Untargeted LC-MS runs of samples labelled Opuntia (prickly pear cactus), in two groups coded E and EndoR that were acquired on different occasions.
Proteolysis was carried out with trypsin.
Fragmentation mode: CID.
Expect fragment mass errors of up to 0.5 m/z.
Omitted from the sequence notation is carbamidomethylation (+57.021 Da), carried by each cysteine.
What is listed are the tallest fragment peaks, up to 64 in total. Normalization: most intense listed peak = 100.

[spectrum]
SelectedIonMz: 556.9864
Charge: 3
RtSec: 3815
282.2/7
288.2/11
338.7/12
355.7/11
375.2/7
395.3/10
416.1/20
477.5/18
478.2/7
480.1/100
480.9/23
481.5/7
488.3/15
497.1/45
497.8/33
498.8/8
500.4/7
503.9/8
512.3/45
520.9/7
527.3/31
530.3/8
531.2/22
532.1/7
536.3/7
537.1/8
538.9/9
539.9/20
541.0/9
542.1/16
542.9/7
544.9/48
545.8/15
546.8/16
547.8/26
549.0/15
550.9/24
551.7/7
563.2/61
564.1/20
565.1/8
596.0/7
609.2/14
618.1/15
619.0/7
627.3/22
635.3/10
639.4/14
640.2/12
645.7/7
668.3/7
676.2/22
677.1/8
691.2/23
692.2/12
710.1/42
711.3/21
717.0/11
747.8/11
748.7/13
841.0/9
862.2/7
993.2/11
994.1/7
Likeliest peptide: RPLLETPGEIFQLR (99%)
Modified residues: none; Explained intensity: 45%; Bonds covered: 6 of 13; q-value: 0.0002; Measured neutral mass: 1667.937 Da; Order not shown by the fragments: R1-E5, P7-E9, L13-R14
Peak annotations: {"b4 or y8^2": 480.1, "y4": 563.2, "b10-H2O^2": 544.9, "b9^2": 497.1, "precursor-H2O^3": 550.9, "b12^2": 691.2, "b11^2": 627.3, "y9^2": 531.2, "y5": 676.2, "y3": 416.1, "y4+i": 564.1, "b9-H2O^2": 488.3, "b5": 609.2, "y5^2": 338.7, "y2": 288.2, "b13^2 or y13-H2O^2": 747.8, "b6^2": 355.7, "y5+i": 677.1, "y4^2": 282.2}